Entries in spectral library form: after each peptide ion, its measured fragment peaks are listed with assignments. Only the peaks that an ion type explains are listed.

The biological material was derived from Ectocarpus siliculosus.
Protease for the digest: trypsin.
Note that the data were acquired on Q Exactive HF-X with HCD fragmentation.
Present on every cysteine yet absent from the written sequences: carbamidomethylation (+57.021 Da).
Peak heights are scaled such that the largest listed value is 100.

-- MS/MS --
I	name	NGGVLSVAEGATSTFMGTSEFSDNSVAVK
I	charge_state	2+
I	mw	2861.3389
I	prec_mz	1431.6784
#ProductMz | Int. | label
229.093 | 74 | b3
246.181 | 16 | y2
300.164 | 22 | a4
311.134 | 15 | b4-NH3
317.218 | 50 | y3
328.161 | 97 | b4
416.286 | 15 | y4
424.219 | 20 | b5-NH3
441.245 | 26 | b5
503.318 | 16 | y5
510.267 | 27 | b6-H2O
511.256 | 20 | b6-NH3
528.278 | 20 | b6
609.337 | 39 | b7-H2O
617.362 | 45 | y6
627.350 | 12 | b7
680.375 | 15 | b8-H2O
681.361 | 18 | b8-NH3
698.385 | 16 | b8
732.389 | 22 | y7
809.417 | 15 | b9-H2O
819.420 | 47 | y8
827.428 | 15 | b9
884.447 | 11 | b10
937.475 | 14 | b11-H2O
938.464 | 12 | b11-NH3
955.483 | 17 | b11
966.489 | 40 | y9
1056.535 | 13 | b12
1095.531 | 23 | y10
1182.562 | 49 | y11
1283.613 | 24 | y12
1340.633 | 100 | y13
1471.674 | 67 | y14
1618.743 | 57 | y15
1719.787 | 46 | y16
1806.829 | 62 | y17
1907.876 | 75 | y18
1978.910 | 26 | y19
2018.909 | 14 | y20-NH3
2147.956 | 14 | y21-NH3
2217.999 | 11 | y22-H2O
Match confidence: 99%

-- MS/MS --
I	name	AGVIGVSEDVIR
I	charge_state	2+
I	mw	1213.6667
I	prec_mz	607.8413
#ProductMz | Int. | label
84.045 | 10 | Imm-E-H2O
86.097 | 100 | Imm-L/I
101.071 | 26 | a2
102.055 | 17 | Imm-E
129.066 | 34 | b2
175.119 | 32 | y1
200.139 | 10 | a3
228.135 | 84 | b3
387.272 | 13 | y3
718.373 | 43 | y6
817.443 | 17 | y7
874.463 | 93 | y8
987.545 | 26 | y9
Match confidence: 99%

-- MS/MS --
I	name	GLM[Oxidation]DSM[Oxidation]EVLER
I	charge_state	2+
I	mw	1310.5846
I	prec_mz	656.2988
#ProductMz | Int. | label
102.055 | 47 | Imm-E
143.118 | 93 | a2
171.113 | 70 | b2
175.119 | 100 | y1
304.162 | 30 | y2
318.150 | 24 | b3
417.246 | 50 | y3
516.315 | 21 | y4
539.245 | 31 | y9-CH4SO^2
571.245 | 21 | y9^2
624.302 | 25 | p-CH4SO^2
645.360 | 29 | y5
792.399 | 21 | y6
879.422 | 38 | y7
930.448 | 42 | y8-CH4SO
994.448 | 54 | y8
Match confidence: 99%

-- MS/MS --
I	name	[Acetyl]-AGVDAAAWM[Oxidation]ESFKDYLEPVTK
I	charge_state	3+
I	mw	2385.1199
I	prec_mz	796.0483
#ProductMz | Int. | label
169.134 | 10 | int PV-CO
171.077 | 20 | b2
187.071 | 8 | int DA
197.129 | 12 | int PV
201.124 | 6 | int VT
215.103 | 7 | int VD
230.151 | 10 | y2-H2O
242.150 | 61 | a3
248.161 | 43 | y2
258.107 | 23 | int DAA
270.145 | 52 | b3
272.124 | 61 | int GVD
298.176 | 13 | int PVT
329.145 | 12 | int DAAA
343.162 | 10 | int GVDA
385.171 | 45 | b4
444.281 | 100 | y4
456.208 | 46 | b5
527.244 | 20 | b6
555.312 | 8 | y5-H2O
573.325 | 13 | y5
686.402 | 8 | y6
728.373 | 6 | y12^2
801.891 | 18 | y13^2
849.473 | 12 | y7
894.930 | 25 | y14^2
895.431 | 32 | y14^2 isotope
898.444 | 14 | y15-CH4SO^2
930.447 | 27 | y15^2
933.970 | 16 | y16-CH4SO^2
934.471 | 21 | y16-CH4SO^2 isotope
964.500 | 15 | y8
965.966 | 24 | y16^2
966.468 | 38 | y16^2 isotope
969.492 | 11 | y17-CH4SO^2
1001.486 | 19 | y17^2
1026.997 | 20 | y18-CH4SO^2
1058.997 | 43 | y18^2
1092.602 | 13 | y9
1326.698 | 13 | y11
Match confidence: 99%

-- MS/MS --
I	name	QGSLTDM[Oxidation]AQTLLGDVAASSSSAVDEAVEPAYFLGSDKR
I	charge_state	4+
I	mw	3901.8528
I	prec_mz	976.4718
#ProductMz | Int. | label
286.141 | 25 | int LGD
303.211 | 27 | y2
562.292 | 18 | y5
822.436 | 18 | y7
898.441 | 16 | y16^2
985.508 | 14 | y8
1020.996 | 28 | y19^2
1031.447 | 32 | b10-H2O
1049.458 | 33 | b10
1064.518 | 33 | y20^2
1099.538 | 15 | y21-NH3^2
1108.029 | 47 | y21^2
1143.556 | 54 | y22^2
1153.600 | 100 | y10
1162.540 | 42 | b11
1179.075 | 49 | y23^2
1258.601 | 15 | b12-NH3
1275.634 | 21 | b12
1282.649 | 57 | y11
1314.617 | 27 | y26^2
1381.719 | 38 | y12
1447.677 | 28 | b14
1452.746 | 22 | y13
1696.834 | 20 | y15
Match confidence: 99%